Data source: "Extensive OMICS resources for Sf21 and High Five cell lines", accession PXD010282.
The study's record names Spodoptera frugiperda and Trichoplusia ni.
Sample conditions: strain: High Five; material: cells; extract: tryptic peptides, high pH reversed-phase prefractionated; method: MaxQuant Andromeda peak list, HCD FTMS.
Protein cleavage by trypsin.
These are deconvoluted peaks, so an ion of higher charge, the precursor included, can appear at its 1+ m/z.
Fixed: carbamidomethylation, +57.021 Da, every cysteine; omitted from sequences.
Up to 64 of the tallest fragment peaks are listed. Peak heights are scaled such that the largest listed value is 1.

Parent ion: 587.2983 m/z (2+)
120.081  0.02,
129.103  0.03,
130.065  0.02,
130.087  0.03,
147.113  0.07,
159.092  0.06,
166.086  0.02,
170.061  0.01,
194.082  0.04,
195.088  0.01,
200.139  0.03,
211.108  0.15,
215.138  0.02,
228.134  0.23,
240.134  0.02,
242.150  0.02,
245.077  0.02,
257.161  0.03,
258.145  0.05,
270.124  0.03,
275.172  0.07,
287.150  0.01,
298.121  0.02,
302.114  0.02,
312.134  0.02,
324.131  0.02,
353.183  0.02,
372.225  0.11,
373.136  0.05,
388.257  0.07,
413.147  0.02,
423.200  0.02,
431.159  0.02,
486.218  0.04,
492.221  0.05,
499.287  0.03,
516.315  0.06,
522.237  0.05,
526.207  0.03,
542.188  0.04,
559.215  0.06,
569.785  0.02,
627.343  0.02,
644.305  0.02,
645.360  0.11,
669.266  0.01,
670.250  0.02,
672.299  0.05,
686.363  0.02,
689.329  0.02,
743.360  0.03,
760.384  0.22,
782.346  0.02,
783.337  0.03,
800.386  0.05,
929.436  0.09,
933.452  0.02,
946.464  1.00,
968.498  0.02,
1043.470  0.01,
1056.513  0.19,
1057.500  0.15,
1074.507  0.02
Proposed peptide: VQWDEQLQK - firm
Modified residues: none; Theoretical neutral mass: 1172.5826 Da; Precursor error: -0.5 ppm; Matched intensity: 77%; Bonds covered: 7 of 8; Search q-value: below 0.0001; From protein: Ribosome biogenesis regulatory protein (LOC113492118, A0A7E5VAD0); Location: 127-135; Organism: Trichoplusia ni; Neutral mass: 1172.582 Da
Labelled peaks:
mz,ion
946.464,y7
228.134,b2
760.384,y6
1056.513,y8-H2O
1057.500,y8-NH3
211.108,b2-NH3
645.360,y5
929.436,y7-NH3
147.113,y1
388.257,y3
275.172,y2
516.315,y4
159.092,immonium W
559.215,int(QWDE)
258.145,y2-NH3
373.136,int(DEQ)
486.218,int(DEQL)
200.139,a2
129.103,y1-H2O
257.161,y2-H2O
499.287,y4-NH3
130.087,y1-NH3
743.360,y6-NH3
431.159,int(WDE)
413.147,int(WDE-H2O)
242.150,int(QL)
245.077,int(DE)
627.343,y5-H2O
302.114,int(WD)